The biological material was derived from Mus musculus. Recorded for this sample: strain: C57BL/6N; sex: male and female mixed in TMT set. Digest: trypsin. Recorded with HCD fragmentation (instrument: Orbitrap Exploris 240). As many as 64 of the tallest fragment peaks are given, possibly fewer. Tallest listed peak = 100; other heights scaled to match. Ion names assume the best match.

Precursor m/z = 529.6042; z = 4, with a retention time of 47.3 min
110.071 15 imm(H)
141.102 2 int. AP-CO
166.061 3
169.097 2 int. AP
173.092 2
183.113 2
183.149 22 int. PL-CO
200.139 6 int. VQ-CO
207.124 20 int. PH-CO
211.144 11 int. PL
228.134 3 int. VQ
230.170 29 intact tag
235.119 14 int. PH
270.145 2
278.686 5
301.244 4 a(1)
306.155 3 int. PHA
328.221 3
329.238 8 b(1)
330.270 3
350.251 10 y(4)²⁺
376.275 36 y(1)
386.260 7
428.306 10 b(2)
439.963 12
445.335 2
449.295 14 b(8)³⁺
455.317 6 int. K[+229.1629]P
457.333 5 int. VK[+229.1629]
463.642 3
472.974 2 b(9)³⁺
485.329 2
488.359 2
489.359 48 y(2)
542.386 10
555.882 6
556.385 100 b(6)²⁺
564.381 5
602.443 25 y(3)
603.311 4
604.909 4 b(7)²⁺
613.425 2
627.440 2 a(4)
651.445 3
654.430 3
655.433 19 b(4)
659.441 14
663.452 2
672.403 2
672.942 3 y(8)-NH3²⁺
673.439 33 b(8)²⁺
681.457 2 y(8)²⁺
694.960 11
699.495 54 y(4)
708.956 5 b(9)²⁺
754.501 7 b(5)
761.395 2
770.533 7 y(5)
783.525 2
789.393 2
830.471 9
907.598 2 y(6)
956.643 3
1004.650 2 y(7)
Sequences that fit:
  [+229.1629]-VVQVVK[+229.1629]PHAPLIK[+229.1629]: almost certain, 99%
Elemental formula: C92[13C]12H178N21[15N]3O21
Precursor error: -1.7 ppm
Intensity explained: 81%
Measured neutral mass: 2114.388 Da
Residues the ladder does not order: Q3-V4